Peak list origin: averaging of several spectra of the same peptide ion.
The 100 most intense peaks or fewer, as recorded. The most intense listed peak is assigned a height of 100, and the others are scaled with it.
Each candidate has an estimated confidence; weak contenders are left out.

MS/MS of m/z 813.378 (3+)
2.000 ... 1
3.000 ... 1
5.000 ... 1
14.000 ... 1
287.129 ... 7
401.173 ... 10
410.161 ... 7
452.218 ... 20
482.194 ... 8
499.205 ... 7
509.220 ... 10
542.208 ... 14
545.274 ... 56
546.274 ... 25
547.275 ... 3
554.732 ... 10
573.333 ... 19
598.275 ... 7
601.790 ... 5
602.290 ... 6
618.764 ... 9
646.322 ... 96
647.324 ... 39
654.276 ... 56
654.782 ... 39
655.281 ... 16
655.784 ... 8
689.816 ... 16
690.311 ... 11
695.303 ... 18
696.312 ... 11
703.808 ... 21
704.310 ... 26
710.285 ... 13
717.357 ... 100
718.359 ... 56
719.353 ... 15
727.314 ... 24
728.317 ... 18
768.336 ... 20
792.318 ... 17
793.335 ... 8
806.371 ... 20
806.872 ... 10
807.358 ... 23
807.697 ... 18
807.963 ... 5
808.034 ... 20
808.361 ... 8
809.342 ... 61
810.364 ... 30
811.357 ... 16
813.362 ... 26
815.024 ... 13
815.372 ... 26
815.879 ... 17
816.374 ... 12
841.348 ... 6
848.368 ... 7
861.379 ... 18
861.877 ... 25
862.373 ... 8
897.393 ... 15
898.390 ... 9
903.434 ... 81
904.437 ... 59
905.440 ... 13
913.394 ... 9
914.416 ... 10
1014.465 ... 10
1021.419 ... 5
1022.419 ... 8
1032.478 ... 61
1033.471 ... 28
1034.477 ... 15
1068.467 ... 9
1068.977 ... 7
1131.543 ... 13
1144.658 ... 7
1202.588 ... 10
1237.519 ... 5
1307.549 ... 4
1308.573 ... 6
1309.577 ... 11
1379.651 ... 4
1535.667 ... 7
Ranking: {"WVDFFNPDSQAVEWATPWSR": "99%"}
Chemical formula: C115H152N28O32 | Bonds covered: 11 of 19 | Order not fixed by the main ion series: W1-D3, P7-D8, S9-Q10, P17-R20
Fragment assignments: 717.357 (y6) | 646.322 (y5) | 903.434 (y7) | 1032.478 (y8) | 809.342 (b6) | 904.437 (y7 isotope) | 718.359 (y6 isotope) | 545.274 (y4) | 647.324 (y5 isotope) | 1033.471 (y8 isotope) | 815.372 (y14^2) | 813.362 (parent^3) | 546.274 (y4 isotope) | 807.358 (parent-H2O^3) | 808.034 (parent-H2O^3 2nd isotope) | 806.371 (y14-H2O^2) | 452.218 (y7^2) | 807.697 (parent-H2O^3 isotope) | 695.303 (b5) | 792.318 (b6-NH3) | 815.879 (y14^2 isotope) | 719.353 (y6 2nd isotope) | 1034.477 (y8 2nd isotope) | 1131.543 (y9) | 905.440 (y7 2nd isotope) | 816.374 (y14^2 2nd isotope) | 696.312 (b5 isotope) | 1014.465 (y8-H2O) | 806.872 (y14-H2O^2 isotope) | 401.173 (b3) | 1202.588 (y10) | 1068.467 (y18-NH3^2) | 808.361 (parent-H2O^3 3rd isotope) | 793.335 (b6-NH3 isotope) | 1535.667 (b13) | 410.161 (int DFF) | 499.205 (int PDSQA) | 287.129 (int SQA) | 598.275 (int PDSQAV) | 1068.977 (y18-NH3^2 isotope) | 602.290 (y10^2 isotope) | 1308.573 (b11 isotope) | 601.790 (y10^2) | 1021.419 (b8) | 1307.549 (b11) | 547.275 (y4 2nd isotope)

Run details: The sample was obtained from Zea mays. Fragmented by CID.